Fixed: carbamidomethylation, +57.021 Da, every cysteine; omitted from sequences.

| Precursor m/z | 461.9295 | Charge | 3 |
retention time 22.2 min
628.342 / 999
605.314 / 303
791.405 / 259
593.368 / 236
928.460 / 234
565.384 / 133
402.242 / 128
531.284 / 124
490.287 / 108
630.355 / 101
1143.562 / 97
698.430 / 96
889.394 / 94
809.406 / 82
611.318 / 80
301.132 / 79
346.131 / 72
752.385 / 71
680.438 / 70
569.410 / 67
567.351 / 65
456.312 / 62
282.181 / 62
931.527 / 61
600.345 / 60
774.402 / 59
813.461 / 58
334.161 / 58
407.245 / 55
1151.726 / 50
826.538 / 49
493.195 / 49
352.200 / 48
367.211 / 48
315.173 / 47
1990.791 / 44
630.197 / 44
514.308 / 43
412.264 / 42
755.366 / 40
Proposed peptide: KITIHYPEQVR (confidence 99%)
Modified residues: none
Error: -0.3 ppm
Matched intensity: 47%
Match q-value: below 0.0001
Observed mass: 1382.767 Da
Explained peaks:
- y3, 402.242
- b4, 456.312
- y4, 531.284
- b5, 593.368
- y5-NH3, 611.318
- y5, 628.342
- y6, 791.405
- y7, 928.460

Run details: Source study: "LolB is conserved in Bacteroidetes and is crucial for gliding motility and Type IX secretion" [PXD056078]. The sample under study is from Flavobacterium johnsoniae. Protease: trypsin. Instrument: timsTOF Pro.